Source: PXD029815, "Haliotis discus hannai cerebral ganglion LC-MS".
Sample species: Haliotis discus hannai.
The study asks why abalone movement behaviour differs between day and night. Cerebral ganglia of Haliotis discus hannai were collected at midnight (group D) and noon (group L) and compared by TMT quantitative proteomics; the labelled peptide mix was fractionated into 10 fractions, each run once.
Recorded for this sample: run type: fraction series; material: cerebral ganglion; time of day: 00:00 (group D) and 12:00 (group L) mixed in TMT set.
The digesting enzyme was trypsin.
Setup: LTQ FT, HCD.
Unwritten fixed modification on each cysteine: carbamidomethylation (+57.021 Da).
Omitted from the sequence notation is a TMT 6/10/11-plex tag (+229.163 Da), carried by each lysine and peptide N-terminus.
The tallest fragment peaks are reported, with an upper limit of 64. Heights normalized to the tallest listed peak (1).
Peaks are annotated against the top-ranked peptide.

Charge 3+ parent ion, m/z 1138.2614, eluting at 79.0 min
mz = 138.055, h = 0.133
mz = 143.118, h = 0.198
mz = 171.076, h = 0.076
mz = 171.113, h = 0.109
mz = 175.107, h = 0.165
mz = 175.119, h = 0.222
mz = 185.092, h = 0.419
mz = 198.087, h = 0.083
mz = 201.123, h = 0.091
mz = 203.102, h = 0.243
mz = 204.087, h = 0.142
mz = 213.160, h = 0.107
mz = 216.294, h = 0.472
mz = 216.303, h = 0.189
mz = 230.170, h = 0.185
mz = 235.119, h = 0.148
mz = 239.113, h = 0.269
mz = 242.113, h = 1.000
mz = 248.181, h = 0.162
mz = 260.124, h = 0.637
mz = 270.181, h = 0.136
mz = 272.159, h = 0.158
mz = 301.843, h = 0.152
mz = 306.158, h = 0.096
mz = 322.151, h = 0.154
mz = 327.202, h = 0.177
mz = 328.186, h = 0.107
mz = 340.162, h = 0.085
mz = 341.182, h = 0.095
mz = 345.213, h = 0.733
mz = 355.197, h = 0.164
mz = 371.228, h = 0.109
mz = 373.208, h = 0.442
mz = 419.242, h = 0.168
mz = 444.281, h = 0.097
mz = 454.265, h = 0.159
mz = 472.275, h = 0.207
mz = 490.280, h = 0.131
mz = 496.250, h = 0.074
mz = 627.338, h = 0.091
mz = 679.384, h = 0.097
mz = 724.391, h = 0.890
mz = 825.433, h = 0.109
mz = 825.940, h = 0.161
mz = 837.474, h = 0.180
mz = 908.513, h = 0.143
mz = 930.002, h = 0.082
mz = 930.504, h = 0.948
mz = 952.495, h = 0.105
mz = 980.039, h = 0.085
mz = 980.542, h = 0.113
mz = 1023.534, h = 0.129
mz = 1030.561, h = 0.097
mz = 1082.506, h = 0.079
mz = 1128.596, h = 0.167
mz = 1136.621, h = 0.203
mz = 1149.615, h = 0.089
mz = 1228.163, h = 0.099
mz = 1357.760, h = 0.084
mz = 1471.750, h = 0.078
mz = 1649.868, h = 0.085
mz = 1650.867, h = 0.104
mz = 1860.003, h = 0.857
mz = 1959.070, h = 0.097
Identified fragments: 175.119 [y(1) +R] | 306.158 [y(2) +M] | 419.242 [y(3) +I] | 490.280 [y(4) +A] | 627.338 [y(5) +H] | 724.391 [y(6) +P] | 837.474 [y(7) +L] | 908.513 [y(8) +A] | 1128.596 [y(10) +GY] | 230.170 [intact tag]
Proposed peptide: TTGIVLDSGDGVTHTVPIYEGYALPHAIMR
ID confidence: 0.90
Mods: only the fixed ones
Chemical formula: C150[13C]4H243N38[15N]O46S
Precursor error: -2.2 ppm
Matched intensity: 17%
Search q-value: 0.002
From protein: Actin (Q6U1K1)
Precursor neutral mass: 3411.762 Da
Order not shown by the fragments: T1-E20, G21-Y22